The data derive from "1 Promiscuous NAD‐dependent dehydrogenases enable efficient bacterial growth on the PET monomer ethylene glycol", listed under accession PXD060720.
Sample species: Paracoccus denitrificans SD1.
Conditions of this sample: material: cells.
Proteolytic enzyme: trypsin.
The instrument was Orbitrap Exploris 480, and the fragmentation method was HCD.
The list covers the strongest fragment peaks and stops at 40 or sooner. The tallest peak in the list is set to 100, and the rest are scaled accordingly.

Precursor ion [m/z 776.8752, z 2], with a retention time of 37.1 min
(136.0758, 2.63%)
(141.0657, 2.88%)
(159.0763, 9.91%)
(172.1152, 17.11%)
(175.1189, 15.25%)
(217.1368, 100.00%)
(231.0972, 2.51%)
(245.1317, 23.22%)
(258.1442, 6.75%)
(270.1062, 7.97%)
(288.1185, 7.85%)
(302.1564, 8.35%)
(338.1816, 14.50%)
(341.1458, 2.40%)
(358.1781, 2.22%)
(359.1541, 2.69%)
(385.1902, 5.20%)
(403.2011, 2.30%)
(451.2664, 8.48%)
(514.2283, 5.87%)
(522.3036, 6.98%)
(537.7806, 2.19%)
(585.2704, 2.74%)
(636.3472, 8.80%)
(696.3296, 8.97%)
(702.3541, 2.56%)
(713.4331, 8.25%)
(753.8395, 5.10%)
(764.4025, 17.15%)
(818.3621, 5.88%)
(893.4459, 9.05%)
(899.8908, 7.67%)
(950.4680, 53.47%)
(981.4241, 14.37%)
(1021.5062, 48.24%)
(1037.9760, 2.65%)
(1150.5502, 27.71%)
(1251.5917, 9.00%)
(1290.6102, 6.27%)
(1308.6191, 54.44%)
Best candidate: MIGTEAGEQNAIYR [very strong, 99%]
Mods: none; Molecular formula: C65H105N19O23S; Calculated mass: 1551.7351 Da; Backbone bonds with an ion: 12 of 13; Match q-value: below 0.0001; Protein match: TRAP transporter small permease protein (Pden_3208, A1B6Z5); Location: 1-14; Precursor neutral mass: 1551.736 Da
Peak assignments: 175.12 = y1 | 338.18 = y2 | 451.27 = y3 | 522.30 = y4 | 636.35 = y5 | 764.40 = y6 | 893.45 = y7 | 950.47 = y8 | 1021.51 = y9 | 1150.55 = y10 | 1251.59 = y11 | 1308.62 = y12 | 245.13 = b2 | 302.16 = b3 | 403.20 = b4 | 1290.61 = y12-H2O | 702.35 = y13-H2O 2+ | 385.19 = b4-H2O | 514.23 = b5-H2O | 585.27 = b6-H2O | 217.14 = a2 | 141.07 = GT-H2O internal | 159.08 = GT internal | 231.10 = TE internal | 270.11 = GTE-H2O internal | 288.12 = GTE internal | 359.15 = GTEA internal | 136.08 = immonium Y